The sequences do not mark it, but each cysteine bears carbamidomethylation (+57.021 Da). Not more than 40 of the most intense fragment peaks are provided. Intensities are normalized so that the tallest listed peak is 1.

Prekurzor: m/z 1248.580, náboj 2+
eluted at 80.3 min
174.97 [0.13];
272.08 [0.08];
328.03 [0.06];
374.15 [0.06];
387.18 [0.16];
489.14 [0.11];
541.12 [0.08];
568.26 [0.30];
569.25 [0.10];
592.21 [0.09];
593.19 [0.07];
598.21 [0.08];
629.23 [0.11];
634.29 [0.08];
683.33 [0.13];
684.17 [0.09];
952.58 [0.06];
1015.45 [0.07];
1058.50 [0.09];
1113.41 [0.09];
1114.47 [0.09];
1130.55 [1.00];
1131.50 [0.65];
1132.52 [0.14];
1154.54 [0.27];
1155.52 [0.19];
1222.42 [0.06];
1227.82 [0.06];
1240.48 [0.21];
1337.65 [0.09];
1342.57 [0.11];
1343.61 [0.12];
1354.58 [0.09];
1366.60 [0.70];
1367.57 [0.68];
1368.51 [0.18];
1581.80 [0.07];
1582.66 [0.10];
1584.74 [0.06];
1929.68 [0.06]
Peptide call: RDDLEMAALDPDLENDDFFVR, 90%
Modifications: none | Molecular formula: C107H162N28O39S | Calculated mass: 2495.1275 Da | Explained intensity: 72% | Bond coverage: 10 of 20 | Neutral mass: 2495.145 Da
Annotated peaks:
174.97	y1
272.08	b2
387.18	b3
568.26	y4
569.25	y4 iso1
629.23	b5
683.33	y5
1015.45	b9
1113.41	b10-NH3 or y19^2
1130.55	b10
1131.50	b10 iso1
1154.54	y9
1155.52	y9 iso1
1240.48	parent-NH3^2
1342.57	b12
1366.60	y11
1367.57	y11 iso1
1584.74	b14

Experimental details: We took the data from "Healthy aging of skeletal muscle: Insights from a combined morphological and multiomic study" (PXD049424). Taxonomy: Homo sapiens. Recorded for this sample: material: skeletal muscle biopsy; clinical group: healthy (no neuromuscular disorder); extract: whole tissue protein lysate, tryptic digest. The digest was prepared with trypsin. Precursors were fragmented using HCD; instrument: Orbitrap Fusion Lumos. MS2 resolution: low (0.5 m/z tolerance).